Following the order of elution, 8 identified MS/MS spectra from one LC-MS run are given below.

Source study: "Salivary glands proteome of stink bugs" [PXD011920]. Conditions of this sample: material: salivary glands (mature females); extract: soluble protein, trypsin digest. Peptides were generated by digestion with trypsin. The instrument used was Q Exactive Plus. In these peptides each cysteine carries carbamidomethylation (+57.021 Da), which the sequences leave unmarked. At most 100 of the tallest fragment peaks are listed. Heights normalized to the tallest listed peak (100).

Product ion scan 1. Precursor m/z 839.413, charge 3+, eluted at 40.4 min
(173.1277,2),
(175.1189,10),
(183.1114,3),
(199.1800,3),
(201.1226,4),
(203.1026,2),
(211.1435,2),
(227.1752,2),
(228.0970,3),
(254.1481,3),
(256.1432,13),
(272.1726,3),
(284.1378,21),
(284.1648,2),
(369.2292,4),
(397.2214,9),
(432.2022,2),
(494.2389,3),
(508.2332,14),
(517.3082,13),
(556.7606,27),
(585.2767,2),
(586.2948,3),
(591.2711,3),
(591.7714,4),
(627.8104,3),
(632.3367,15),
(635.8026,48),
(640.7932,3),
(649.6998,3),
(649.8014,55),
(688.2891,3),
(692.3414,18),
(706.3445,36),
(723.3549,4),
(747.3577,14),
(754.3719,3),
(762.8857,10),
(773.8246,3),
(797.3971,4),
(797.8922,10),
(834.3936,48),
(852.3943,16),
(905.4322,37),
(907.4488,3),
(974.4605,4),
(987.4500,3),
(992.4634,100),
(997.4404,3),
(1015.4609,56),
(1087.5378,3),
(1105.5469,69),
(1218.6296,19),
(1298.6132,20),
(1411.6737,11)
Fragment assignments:
ion	m/z
y1 +R	175.1189
y4 +QTI	517.3082
y5 +D	632.3367
y6 +D	747.3577
y7 +S	834.3936
y8 +A	905.4322
y9 +S	992.4634
y10 +L	1105.5469
y11 +I	1218.6296
b2 +TT	203.1026
b5 +VFH	586.2948
b6 +H	723.3549
b7 +E	852.3943
b8 +Y	1015.4609
b8^2	508.2332
b9^2 +P	556.7606
b10^2 +W	649.8014
b11 +I	1411.6737
b11^2	706.3445
b12^2 +L	762.8857
y9-H2O	974.4605
y10-H2O	1087.5378
b8-H2O	997.4404
b10-H2O^2	640.7932
b13-H2O^2	797.3971
int. TV-CO	173.1277
int. TV-H2O	183.1114
int. IL-CO	199.1800
int. TV	201.1226
int. IL	227.1752
int. PW-CO	256.1432
int. PW	284.1378
int. PWI	397.2214
Possible peptides:
1. TTVFHHEYPWILSASDDQTIR, 99%

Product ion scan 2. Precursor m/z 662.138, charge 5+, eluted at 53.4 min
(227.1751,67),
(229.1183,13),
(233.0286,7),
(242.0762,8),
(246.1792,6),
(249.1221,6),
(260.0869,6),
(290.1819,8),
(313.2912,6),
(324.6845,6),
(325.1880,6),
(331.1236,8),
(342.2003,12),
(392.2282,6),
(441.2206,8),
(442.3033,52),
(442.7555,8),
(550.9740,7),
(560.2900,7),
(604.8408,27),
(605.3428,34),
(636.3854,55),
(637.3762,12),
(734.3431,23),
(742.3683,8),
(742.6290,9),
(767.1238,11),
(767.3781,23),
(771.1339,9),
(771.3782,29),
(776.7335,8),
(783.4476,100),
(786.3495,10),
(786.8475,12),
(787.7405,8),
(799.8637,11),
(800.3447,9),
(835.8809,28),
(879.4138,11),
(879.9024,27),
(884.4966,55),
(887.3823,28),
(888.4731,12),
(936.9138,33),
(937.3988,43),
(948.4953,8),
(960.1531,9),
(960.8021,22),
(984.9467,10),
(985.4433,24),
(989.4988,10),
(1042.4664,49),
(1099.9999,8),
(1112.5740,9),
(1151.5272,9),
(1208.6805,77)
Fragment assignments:
ion	m/z
y2 +VK	246.1792
y4 +PV	442.3033
y5^2 +H	290.1819
y6 +G	636.3854
y7 +F	783.4476
y7^2	392.2282
y8 +T	884.4966
y8^2	442.7555
y11 +PNI	1208.6805
y11^2	604.8408
y26^3	960.1531
b2 +LL	227.1751
b3 +D	342.2003
int. LD	229.1183
int. DSG-H2O	242.0762
int. TF	249.1221
int. DSG	260.0869
int. PNI	325.1880
int. DSGA	331.1236
int. GHFV	441.2206
y11^2+i	605.3428
Possible peptides:
1. LLDSGADYLHLDVMDGHFVPNITFGHPVVK, 90%

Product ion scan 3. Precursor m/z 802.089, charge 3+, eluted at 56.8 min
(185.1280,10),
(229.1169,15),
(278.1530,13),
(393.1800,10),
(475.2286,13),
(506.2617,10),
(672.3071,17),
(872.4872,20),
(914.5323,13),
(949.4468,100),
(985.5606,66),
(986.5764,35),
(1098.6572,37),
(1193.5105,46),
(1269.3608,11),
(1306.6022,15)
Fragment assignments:
ion	m/z
y2 +MK	278.1530
y3 +D	393.1800
y4 +L	506.2617
y8	949.4468
y8^2	475.2286
y10 +DE	1193.5105
y11 +L	1306.6022
b2 +AL	185.1280
b8	872.4872
b9 +L	985.5606
b10 +L	1098.6572
int. DL	229.1169
Possible peptides:
1. ALFSKPDLLLLDEPTNMLDMK, 90%

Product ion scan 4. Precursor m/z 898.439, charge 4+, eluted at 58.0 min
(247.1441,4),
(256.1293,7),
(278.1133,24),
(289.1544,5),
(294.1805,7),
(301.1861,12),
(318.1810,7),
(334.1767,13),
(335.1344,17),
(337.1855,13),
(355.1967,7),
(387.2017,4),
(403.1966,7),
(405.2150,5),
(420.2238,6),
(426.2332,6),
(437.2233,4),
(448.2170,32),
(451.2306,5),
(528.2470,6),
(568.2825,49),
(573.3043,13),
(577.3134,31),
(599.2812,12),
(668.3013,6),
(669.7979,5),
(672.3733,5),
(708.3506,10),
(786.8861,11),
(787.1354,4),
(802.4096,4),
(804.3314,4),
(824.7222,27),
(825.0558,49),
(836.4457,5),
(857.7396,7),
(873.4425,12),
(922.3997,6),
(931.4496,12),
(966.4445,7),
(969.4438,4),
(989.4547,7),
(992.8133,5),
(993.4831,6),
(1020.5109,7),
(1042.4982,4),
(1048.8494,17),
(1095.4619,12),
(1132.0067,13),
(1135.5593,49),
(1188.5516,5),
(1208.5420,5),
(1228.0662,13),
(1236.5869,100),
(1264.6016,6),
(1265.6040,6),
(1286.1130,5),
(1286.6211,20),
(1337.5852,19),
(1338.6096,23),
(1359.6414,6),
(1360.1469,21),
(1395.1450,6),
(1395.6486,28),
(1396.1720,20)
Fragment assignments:
ion	m/z
y2 +FK	294.1805
y4 +PW	577.3134
y5 +M	708.3506
y6 +K	836.4457
y9 +PSD	1135.5593
y9^2	568.2825
y10 +E	1264.6016
y16^2	966.4445
y21^2	1236.5869
y21^3	824.7222
y22^2 +V	1286.1130
y22^3	857.7396
y23^2 +F	1359.6414
y24^2 +A	1395.1450
b3 +IGY	334.1767
b4 +N	448.2170
b8	802.4096
b9 +A	873.4425
b10 +F	1020.5109
y21-NH3^2	1228.0662
b5-NH3	528.2470
b6-NH3	599.2812
a4	420.2238
int. FV	247.1441
int. PAS	256.1293
int. YN	278.1133
int. VAF	318.1810
int. GYN	335.1344
int. PASV	355.1967
int. SVAF	405.2150
int. PASVA	426.2332
int. PASVAF	573.3043
y21^3+i	825.0558
y10+i	1265.6040
Possible peptides:
1. IGYNPASVAFVPISGWHGDNMLEPSDKMPWFK, 90%

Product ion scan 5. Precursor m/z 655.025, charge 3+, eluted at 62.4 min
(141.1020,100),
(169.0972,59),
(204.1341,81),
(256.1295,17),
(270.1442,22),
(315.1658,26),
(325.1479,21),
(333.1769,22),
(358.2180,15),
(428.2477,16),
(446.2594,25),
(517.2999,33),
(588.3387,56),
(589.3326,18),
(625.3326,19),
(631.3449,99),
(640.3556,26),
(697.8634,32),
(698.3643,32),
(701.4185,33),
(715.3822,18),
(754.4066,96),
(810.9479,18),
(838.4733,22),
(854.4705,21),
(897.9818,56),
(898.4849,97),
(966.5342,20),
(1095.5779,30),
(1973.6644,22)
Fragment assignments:
ion	m/z
y2 +GK	204.1341
y3 +E	333.1769
y4 +L	446.2594
y5 +A	517.2999
y6 +A	588.3387
y7 +L	701.4185
y8 +H	838.4733
y9 +Q	966.5342
y10 +E	1095.5779
y12^2 +AL	640.3556
y13^2 +D	697.8634
y14^2 +L	754.4066
y15^2 +L	810.9479
y16^2 +S	854.4705
y17^2 +S	897.9818
b2 +AP	169.0972
b3 +S	256.1295
y3-H2O	315.1658
y4-H2O	428.2477
y12-H2O^2	631.3449
b4-H2O	325.1479
a2	141.1020
y13^2+i	698.3643
y17^2+i	898.4849
Possible peptides:
1. APSSLLDALEQHLAALEGK, 90%

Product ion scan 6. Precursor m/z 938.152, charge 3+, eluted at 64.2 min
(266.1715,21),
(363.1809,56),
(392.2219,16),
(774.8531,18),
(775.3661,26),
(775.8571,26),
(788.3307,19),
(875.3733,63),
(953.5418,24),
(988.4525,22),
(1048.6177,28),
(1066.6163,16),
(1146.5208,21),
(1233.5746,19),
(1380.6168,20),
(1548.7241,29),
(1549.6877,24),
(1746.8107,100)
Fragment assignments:
ion	m/z
y3 +GMR	363.1809
y6 +FYD	788.3307
y7 +S	875.3733
y8 +L	988.4525
y10 +SA	1146.5208
y11 +S	1233.5746
y12 +F	1380.6168
y14 +PA	1548.7241
y14^2	774.8531
y16 +PT	1746.8107
b10	953.5418
b11 +I	1066.6163
b11-H2O	1048.6177
Possible peptides:
1. QTVAQAALLGIPTPAFSSALSFYDGMR, 90%

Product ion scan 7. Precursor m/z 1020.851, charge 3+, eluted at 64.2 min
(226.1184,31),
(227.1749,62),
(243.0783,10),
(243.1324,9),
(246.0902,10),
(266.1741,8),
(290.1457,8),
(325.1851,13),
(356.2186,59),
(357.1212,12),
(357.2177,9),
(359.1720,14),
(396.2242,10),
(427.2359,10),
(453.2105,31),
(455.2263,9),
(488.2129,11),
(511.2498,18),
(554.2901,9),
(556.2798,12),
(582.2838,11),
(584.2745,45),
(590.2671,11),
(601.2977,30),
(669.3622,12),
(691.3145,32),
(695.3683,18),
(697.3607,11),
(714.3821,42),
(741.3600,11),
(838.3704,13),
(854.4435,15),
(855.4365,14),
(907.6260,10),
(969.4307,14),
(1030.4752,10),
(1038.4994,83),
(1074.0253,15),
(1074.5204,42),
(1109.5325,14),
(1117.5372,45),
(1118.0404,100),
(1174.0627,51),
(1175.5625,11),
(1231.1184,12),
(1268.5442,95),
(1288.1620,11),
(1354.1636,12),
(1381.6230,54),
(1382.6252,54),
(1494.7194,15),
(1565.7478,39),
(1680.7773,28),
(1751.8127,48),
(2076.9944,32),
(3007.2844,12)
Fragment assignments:
ion	m/z
y2 +DR	290.1457
y3 +Y	453.2105
y4 +H	590.2671
y5 +T	691.3145
y6 +F	838.3704
y7 +M	969.4307
y10 +GNQ	1268.5442
y11 +L	1381.6230
y12 +I	1494.7194
y13 +A	1565.7478
y14 +D	1680.7773
y15 +A	1751.8127
y18^2 +PQV	1038.4994
y19^2 +A	1074.0253
y20^2 +S	1117.5372
y21^2 +I	1174.0627
b2 +LL	227.1749
b3 +E	356.2186
b5 +MN	601.2977
b6 +L	714.3821
b5-NH3	584.2745
b6-NH3	697.3607
int. PQ	226.1184
int. LE	243.1324
int. MN	246.0902
int. PQV	325.1851
int. MNL	359.1720
int. APQV	396.2242
int. LEMN	488.2129
int. PQVAD	511.2498
int. PQVADA	582.2838
y20^2+i	1118.0404
y11+i	1382.6252
Possible peptides:
1. LLEMNLISAPQVADAILGNQMFTHYDR, 99%

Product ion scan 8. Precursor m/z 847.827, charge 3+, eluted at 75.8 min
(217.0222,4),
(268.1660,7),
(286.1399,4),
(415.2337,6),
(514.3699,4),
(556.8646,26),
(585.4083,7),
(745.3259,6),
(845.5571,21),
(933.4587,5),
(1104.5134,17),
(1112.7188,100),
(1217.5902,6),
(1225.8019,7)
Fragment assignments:
ion	m/z
y4	514.3699
y5 +A	585.4083
y7 +FI	845.5571
y10 +PGI	1112.7188
y10^2	556.8646
y11 +I	1225.8019
b11	1104.5134
b12 +I	1217.5902
b7-NH3	745.3259
int. IPG	268.1660
int. LGD	286.1399
int. MLGL	415.2337
Possible peptides:
1. ANNFAMLGLGDIVIPGIFIALLLR, 90%